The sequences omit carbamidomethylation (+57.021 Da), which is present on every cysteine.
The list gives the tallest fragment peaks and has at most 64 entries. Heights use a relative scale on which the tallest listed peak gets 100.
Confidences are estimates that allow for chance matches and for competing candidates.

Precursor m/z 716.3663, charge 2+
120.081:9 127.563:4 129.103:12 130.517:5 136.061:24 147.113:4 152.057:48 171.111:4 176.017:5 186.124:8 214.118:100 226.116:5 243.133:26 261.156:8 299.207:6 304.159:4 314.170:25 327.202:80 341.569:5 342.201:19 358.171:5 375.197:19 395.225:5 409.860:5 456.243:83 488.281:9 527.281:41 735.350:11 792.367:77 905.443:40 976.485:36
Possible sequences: {"[Carbamyl]-AVLEALGSCLNNK": 0.90}
Intensity explained: 84%; Bond coverage: 10 of 12; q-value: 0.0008; Protein: Serine hydroxymethyltransferase, cytosolic (SHMT1, P34896); Residues: 60-72; Organism: Homo sapiens; Measured neutral mass: 1430.718 Da
Labelled peaks:
* 147.11 = y1
* 261.16 = y2
* 375.20 = y3
* 488.28 = y4
* 735.35 = y6
* 792.37 = y7
* 905.44 = y8
* 976.49 = y9
* 214.12 = b2
* 327.20 = b3
* 456.24 = b4
* 527.28 = b5
* 129.10 = y1-H2O
* 358.17 = y3-NH3
* 186.12 = a2
* 299.21 = a3
* 171.11 = internal LG
* 243.13 = internal LE
* 314.17 = internal LEA
* 342.20 = internal VLE

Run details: The biological material was derived from Homo sapiens. The sample: material: cancer cell line. The sample was digested using trypsin. Source instrument: Q Exactive Plus.